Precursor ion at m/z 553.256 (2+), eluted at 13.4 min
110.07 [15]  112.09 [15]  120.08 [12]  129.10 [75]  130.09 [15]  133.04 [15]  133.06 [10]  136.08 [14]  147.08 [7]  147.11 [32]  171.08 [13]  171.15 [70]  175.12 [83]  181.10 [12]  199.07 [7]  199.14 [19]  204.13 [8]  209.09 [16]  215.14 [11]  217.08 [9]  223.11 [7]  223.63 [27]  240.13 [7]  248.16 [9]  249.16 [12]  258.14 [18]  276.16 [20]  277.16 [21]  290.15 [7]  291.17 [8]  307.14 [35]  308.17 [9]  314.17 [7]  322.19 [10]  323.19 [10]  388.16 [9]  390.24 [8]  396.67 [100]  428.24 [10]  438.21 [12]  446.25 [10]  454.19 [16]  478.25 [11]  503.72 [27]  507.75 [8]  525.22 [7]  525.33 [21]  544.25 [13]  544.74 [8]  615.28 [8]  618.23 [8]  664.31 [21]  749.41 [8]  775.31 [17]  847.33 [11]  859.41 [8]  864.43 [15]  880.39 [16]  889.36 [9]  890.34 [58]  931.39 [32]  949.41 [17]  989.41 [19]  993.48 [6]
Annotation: 112.09: imm R-NH3, 133.04: imm C(cam), 171.15: a2, 175.12: y1, 199.14: b2, 290.15: y2, 314.17: b3, 388.16: y6-NH3++, 396.67: y6++, 428.24: y3-H2O, 446.25: y3, 454.19: y7++, 503.72: y8++, 544.25: precursor-H2O++, 544.74: precursor-NH3++, 615.28: y5-NH3, 775.31: y6-NH3, 889.36: y7-H2O, 890.34: y7-NH3, 931.39: b8, 989.41: y8-NH3
Peptide: VVDC[Carbamidomethyl]ADRDR [0.99]
Intensity explained: 47% | Bonds covered: 6 of 8 | From protein: ADP-ribosylation factor 6 (ARF6, A0AAA9TT41) | Protein positions: 87-95 | Neutral mass: 1104.497 Da

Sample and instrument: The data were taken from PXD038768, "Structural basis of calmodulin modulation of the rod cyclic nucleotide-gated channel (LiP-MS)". Taxonomy: Bos taurus. The proteins underwent trypsin digestion. Acquired on Orbitrap Exploris 480 with HCD.